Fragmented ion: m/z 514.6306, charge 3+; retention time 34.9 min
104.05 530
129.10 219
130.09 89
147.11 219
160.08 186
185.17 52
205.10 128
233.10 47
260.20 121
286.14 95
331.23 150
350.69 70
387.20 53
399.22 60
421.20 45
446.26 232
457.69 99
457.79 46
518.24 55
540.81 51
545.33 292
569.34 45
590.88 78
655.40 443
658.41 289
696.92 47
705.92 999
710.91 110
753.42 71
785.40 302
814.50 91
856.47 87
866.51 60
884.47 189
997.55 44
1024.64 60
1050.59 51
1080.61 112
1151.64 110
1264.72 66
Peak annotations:
* 705.92 = y13^2
* 104.05 = imm M
* 655.40 = y12^2
* 785.40 = b7
* 545.33 = y5
* 658.41 = y6
* 446.26 = y4
* 129.10 = y1-H2O
* 147.11 = y1
* 884.47 = b8
* 331.23 = y3
* 205.10 = a2
* 260.20 = y2
* 286.14 = int(VDA)
* 814.50 = y8
* 130.09 = y1-NH3
* 856.47 = a8
* 590.88 = y11^2
* 399.22 = int(LVDA)
* 1024.64 = y10
* 518.24 = b4
* 387.20 = int(TER)
* 233.10 = b2
* 696.92 = y13-H2O^2
* 997.55 = b9
Suggested sequence: MTERPIGVLVDALK, almost certain
Modifications: none; Elemental formula: C68H120N18O20S; Theoretical neutral mass: 1540.8647 Da; Precursor error: +3.4 ppm; Bond coverage: 12 of 13; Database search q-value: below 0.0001; Taxon: Cellulophaga lytica; Stretches of unproven order: P5-I6

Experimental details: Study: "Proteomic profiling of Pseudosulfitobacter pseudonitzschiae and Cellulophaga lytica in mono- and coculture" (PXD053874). The study's record names Cellulophaga lytica and Pseudosulfitobacter pseudonitzschiae. Sample details: material: cells from agar colonies; medium: RMAR agar (1.2% agar). For digestion, trypsin was used. Instrument: Orbitrap Exploris 480, HCD.